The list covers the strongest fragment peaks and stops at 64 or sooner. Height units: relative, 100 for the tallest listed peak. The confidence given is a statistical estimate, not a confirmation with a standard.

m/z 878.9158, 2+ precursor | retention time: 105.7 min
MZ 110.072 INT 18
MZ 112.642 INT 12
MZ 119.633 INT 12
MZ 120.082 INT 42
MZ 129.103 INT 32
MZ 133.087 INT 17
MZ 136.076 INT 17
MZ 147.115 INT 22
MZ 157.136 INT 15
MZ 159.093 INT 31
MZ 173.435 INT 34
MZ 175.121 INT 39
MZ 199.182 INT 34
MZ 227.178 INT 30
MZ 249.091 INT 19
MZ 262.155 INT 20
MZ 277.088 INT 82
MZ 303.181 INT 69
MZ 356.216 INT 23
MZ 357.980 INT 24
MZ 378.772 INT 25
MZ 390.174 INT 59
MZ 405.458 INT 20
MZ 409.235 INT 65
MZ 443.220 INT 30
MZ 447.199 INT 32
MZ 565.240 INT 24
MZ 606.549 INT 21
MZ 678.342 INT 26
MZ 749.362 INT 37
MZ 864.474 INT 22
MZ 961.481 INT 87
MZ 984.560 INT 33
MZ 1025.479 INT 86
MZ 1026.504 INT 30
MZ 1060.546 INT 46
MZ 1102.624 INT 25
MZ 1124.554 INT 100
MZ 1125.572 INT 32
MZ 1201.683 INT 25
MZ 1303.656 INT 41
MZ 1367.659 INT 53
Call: M[Oxidation]ELGWVFEALM[Oxidation]DQR
Confidence: very high, 99%
Next best: none
Calculated mass: 1755.7960 Da
Intensity explained: 53%
Measured neutral mass: 1755.817 Da
Fragment assignments:
120.082  immonium F
159.093  immonium W
175.121  y1
249.091  a2
277.088  b2
303.181  y2
390.174  b3
447.199  b4
565.240  y4
749.362  y6
961.481  y8-CH4SO
1025.479  y8
1124.554  y9
1303.656  y11-CH4SO
1367.659  y11

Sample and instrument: The digest was prepared with trypsin. Mass spectrometer Orbitrap Fusion, fragmentation HCD.